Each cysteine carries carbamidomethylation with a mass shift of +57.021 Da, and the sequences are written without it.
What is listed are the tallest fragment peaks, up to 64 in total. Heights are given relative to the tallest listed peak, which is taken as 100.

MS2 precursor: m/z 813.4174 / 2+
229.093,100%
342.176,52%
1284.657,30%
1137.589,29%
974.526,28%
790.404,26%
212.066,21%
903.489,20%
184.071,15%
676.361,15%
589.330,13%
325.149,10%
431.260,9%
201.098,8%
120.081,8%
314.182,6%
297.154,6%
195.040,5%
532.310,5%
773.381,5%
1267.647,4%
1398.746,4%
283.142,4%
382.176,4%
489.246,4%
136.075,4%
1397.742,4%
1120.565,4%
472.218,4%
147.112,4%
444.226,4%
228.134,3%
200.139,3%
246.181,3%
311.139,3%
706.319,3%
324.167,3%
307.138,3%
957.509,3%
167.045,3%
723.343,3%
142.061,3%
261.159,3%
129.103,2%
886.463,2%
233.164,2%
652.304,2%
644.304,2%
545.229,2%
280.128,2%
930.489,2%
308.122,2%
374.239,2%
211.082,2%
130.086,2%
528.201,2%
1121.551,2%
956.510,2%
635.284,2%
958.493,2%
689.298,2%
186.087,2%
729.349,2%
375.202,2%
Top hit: NNIFYAINSGTGQVK (secure)
Modified residues: none
Molecular formula: C72H112N20O23
Intensity explained: 88%
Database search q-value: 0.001
Peak labels: Imm-F 120.081, y1-H2O 129.103, y1-NH3 130.086, Imm-Y 136.075, y1 147.112, GQ internal 186.087, NI-CO internal 200.139, a2 201.098, b2-H2O 211.082, b2-NH3 212.066, NI internal 228.134, b2 229.093, IF-CO internal 233.164, y2 246.181, IF internal 261.159, FY-CO internal 283.142, FY internal 311.139, a3 314.182, b3-H2O 324.167, b3-NH3 325.149, b3 342.176, y3 374.239, NIF internal 375.202, FYA internal 382.176, y4 431.260, b4-NH3 472.218, b4 489.246, y5 532.310, y6 589.330, b5-NH3 635.284, b5 652.304, y7 676.361, b6-NH3 706.319, b6 723.343, y8-NH3 773.381, y8 790.404, y9-NH3 886.463, y9 903.489, y10-H2O 956.510, y10 974.526, y11-NH3 1120.565, y11 1137.589, y12 1284.657, y13 1397.742, y13 M+1 1398.746

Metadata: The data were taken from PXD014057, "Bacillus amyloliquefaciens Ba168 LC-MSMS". The sample material stems from Bacillus amyloliquefaciens. Conditions of this sample: strain: Ba168 (CGMCC 6462); material: culture supernatant proteins; medium: inorganic nitrogen medium (glucose, ammonium sulfate); time: 72 h; extract: ammonium sulfate precipitate, tryptic digest. Digested with trypsin. MS used: Q Exactive.